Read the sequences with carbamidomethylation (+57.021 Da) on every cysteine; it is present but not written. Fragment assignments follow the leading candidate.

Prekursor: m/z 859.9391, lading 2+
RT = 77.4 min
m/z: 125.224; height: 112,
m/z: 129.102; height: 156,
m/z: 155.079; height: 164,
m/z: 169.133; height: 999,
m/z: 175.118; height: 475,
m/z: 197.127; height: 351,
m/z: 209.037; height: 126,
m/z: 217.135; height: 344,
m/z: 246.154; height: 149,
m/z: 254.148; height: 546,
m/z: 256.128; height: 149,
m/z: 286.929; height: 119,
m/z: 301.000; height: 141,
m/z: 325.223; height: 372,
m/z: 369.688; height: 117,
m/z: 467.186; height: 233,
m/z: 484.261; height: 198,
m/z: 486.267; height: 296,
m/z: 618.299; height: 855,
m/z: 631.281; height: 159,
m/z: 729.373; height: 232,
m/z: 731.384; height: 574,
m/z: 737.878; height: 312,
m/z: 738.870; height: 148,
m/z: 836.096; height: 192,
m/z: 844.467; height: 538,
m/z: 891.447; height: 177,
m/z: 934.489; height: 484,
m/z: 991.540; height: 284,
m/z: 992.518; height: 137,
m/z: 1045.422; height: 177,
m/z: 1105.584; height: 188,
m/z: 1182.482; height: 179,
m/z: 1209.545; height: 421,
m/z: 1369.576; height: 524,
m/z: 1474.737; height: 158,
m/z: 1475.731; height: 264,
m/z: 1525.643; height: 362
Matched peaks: 618.299 (y6) | 731.384 (y7) | 844.467 (y8) | 175.118 (y1) | 217.135 (a2) | 737.878 (y14++) | 991.540 (y9) | 1475.731 (y14 13C) | 729.373 (y14-NH3++) | 1105.584 (y10) | 631.281 (int(PGTNNF)) | 1474.737 (y14) | 256.128 (int(PGT))
Call: IMPGTNNFLLGPAMSR
Match probability: 90%
Molecular formula: C75H123N21O21S2 | Precursor error: -0.4 ppm | Intensity explained: 40% | Protein: Nicotinate-nucleotide--dimethylbenzimidazole phosphoribosyltransferase (cobT, A0A0K2GCC8) | Observed mass: 1717.864 Da | Stretches of unproven order: I1-M2, P3-N6, G11-S15

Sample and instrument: Taxonomy: Nitrospira moscoviensis. Conditions of this sample: run type: fraction series; strain: M-1; genome: NZ_CP011801.1; material: cells; medium: NOB mineral salts medium with nitrite; setting: membrane bioreactor, steady state; extract: soluble protein fraction, high pH reversed-phase fractionated; fraction: high pH fraction 8. Proteins were digested with trypsin. Data acquired on Q Exactive.